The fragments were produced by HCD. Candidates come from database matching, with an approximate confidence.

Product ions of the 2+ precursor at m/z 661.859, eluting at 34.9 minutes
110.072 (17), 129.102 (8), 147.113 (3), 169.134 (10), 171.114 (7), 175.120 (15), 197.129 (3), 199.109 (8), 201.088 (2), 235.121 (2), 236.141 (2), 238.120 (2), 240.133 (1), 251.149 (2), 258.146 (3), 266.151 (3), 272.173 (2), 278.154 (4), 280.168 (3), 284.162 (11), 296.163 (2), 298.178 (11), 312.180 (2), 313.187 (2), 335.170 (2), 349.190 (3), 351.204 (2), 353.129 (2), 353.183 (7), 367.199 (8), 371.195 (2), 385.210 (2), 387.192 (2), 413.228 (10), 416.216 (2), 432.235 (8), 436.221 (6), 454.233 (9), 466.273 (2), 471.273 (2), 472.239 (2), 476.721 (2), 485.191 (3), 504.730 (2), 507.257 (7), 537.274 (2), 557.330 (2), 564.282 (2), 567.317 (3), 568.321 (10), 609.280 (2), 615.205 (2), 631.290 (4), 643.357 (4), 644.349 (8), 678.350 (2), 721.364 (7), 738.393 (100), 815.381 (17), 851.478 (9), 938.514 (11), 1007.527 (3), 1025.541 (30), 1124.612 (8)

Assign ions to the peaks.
{"y6": 738.39, "y9": 1025.54, "imm H": 110.07, "y1": 175.12, "int(PVS)": 284.16, "y8": 938.51, "b3": 298.18, "y3": 413.23, "int(PV-CO)": 169.13, "b5-H2O": 454.23, "y7": 851.48, "y10": 1124.61, "b2": 199.11, "b4-H2O": 367.20, "a2": 171.11, "y6-NH3": 721.36, "b3-H2O": 280.17, "int(PV)": 197.13, "b6-H2O": 567.32, "y9-H2O": 1007.53, "int(PVS-H2O)": 266.15, "y2": 312.18, "b4": 385.21, "b5": 472.24, "int(PVETH)": 564.28, "int(PVSS)": 371.20}

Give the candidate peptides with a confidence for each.
TPVSSIPVETHR
Confidence in the match: 99%
Alternatives: none close

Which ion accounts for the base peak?
m/z 738.393, ion y6, the last 6 residues (PVETHR), charge 1+.